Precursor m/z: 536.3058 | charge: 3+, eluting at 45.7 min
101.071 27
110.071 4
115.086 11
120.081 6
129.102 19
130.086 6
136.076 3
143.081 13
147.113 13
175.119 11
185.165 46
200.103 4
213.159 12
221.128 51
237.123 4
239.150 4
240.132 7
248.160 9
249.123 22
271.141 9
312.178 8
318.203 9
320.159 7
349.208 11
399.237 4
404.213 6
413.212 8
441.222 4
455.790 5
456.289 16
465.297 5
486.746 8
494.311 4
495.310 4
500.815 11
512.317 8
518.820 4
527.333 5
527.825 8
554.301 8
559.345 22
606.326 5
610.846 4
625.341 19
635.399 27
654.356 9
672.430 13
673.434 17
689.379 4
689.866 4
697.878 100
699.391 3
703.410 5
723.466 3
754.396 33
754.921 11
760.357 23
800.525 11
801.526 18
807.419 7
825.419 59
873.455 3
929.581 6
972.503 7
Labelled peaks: [(175.119, "y1 +R"), (635.399, "y5"), (318.203, "y5^2+"), (610.846, "y11^2+"), (654.356, "y12^2+ +S"), (697.878, "y13^2+ +S"), (213.159, "b2 +VI"), (972.503, "b10"), (185.165, "a2"), (110.071, "imm H")]
Best match: VISSTGGVRDPHILR
Estimated confidence: strong, 90%
PTMs: none

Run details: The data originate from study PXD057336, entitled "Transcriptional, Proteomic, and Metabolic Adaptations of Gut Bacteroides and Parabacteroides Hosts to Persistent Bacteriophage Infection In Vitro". The sample was digested using trypsin. Measured on Orbitrap Exploris 480 (HCD).